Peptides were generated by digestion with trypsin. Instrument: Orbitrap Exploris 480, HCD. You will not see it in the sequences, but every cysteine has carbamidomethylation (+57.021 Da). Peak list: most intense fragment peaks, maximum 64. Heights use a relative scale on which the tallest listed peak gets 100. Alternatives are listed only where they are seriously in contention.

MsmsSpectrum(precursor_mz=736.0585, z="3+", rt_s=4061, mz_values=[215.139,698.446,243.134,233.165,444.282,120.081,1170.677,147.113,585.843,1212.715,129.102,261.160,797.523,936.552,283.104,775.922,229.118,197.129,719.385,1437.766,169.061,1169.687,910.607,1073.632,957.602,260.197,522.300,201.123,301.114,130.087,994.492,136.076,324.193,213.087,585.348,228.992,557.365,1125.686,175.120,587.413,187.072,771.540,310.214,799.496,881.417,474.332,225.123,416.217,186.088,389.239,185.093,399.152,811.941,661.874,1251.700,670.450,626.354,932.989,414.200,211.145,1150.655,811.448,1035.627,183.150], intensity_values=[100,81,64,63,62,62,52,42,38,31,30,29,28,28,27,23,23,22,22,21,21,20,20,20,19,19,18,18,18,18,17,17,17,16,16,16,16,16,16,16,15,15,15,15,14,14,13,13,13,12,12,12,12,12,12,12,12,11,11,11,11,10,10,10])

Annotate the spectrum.
129.102  y1-H2O
130.087  y1-NH3
147.113  y1
215.139  a2
225.123  b2-H2O
243.134  b2
260.197  y2
324.193  b3-H2O
414.200  int. VENA
444.282  y4
557.365  y5
626.354  y11^2
661.874  y12^2
670.450  y6
719.385  y13^2
775.922  y14^2
799.496  y7
811.448  y15^2
932.989  y17^2
936.552  y8
1035.627  y9
1150.655  y10
1251.700  y11
1437.766  y13

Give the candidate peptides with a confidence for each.
ELVENALDATDVHEILPSIK
Chance of being right: 99%